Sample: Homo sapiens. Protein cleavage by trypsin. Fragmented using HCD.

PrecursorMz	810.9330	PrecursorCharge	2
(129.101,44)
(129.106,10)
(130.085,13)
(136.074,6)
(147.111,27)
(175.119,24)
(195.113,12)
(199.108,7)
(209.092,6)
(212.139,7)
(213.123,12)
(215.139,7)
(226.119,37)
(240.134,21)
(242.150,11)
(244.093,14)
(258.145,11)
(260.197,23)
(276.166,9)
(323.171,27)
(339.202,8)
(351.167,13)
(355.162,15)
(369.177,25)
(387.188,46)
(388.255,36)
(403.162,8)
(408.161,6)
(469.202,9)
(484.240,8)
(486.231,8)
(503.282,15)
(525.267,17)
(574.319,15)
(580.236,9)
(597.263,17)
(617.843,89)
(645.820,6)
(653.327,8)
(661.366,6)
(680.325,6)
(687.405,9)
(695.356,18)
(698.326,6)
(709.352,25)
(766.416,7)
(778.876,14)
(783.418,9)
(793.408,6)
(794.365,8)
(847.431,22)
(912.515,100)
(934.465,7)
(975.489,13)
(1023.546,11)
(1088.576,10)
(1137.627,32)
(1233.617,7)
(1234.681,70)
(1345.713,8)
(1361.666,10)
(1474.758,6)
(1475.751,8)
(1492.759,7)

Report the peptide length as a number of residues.
Residues: 15.

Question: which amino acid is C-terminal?
Residue: lysine (K).

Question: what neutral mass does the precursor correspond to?
With 1.00728 as the proton mass, (m/z − 1.00728) × 2 = 1619.851 Da.

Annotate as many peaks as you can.
y9 912.515 | y12^2 617.843 | y12 1234.681 | b3 387.188 | y1-H2O 129.101 | int. PQ 226.119 | y4 388.255 | y11 1137.627 | y1 147.111 | int. PPQ 323.171 | b3-H2O 369.177 | b6 709.352 | y2 260.197 | b2-H2O 240.134 | int. PQLAN[Deamidated] 525.267 | y6 574.319 | y5 503.282 | int. AN[Deamidated]G 244.093 | y1-NH3 130.085 | int. PP 195.113 | y10-NH3 1023.546 | int. QL 242.150 | b2 258.145 | b13 1361.666 | y7 687.405 | b4 484.240 | y13-H2O 1345.713 | y14-NH3 1475.751 | int. PQL 339.202 | b11 1233.617 | b8 934.465 | y14 1492.759 | b12^2 645.820 | int. PPQPQL 661.366 | b14 1474.758

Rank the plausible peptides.
KEEPPQPQLAN[Deamidated]GALK (very strong, 99%)

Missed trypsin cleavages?
Yes, 1: after K1.